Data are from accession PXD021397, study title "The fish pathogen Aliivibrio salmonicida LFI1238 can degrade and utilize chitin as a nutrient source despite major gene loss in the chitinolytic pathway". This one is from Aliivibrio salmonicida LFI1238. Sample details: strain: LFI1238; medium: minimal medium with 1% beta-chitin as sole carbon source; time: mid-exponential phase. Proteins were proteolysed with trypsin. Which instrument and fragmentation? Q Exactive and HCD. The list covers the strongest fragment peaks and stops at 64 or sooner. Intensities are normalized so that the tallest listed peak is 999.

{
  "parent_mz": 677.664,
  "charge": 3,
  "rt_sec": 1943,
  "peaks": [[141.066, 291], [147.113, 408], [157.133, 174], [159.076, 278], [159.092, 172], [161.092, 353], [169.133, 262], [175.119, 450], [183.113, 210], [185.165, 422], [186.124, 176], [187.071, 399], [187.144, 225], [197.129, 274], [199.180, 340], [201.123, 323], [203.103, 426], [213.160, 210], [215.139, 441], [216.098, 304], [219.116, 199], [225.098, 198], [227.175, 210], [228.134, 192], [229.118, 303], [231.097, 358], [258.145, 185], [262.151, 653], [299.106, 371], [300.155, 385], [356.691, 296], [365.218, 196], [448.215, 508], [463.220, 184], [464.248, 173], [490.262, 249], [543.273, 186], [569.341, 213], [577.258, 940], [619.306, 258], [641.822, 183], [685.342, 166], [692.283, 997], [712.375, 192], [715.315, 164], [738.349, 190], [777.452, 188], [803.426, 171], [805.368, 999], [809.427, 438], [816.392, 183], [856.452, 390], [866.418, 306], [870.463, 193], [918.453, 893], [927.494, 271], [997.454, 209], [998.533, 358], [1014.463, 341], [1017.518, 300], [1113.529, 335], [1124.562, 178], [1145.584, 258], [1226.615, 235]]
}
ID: ADITNFSHQVIIDEGESR - 99%
Calculated mass: 2029.9705 Da
Share of listed intensity explained: 59%
Cleavages seen: 13 of 17
Observed mass: 2029.970 Da
Peaks accounted for: a2+ (159.076), y1+ (175.119), int VI-CO (185.165), b2+ (187.071), int IT-CO (187.144), int IT-H2O (197.129), int II-CO (199.180), int DI-CO (201.123), int VI (213.160), int IT (215.139), y4-NH3++ (216.098), int SH (225.098), int II (227.175), int QV (228.134), int DI (229.118), y2+ (262.151), b3+ (300.155), y4+ (448.215), y5+ (577.258), y11++ (641.822), y12++ (685.342), y6+ (692.283), y7+ (805.368), y15++ (866.418), y8+ (918.453), b9+ (1014.463), y9+ (1017.518), b10+ (1113.529), y10+ (1145.584), b11+ (1226.615)
Likely co-fragmented peptide: RIEAVTGEAALDAIESQQK (3+, m/z 677.02): y1+ (147.113), y4+ (490.262), b5+ (569.341), y5+ (619.306), y7+ (803.426), b8+ (856.452), b9+ (927.494), b10+ (998.533)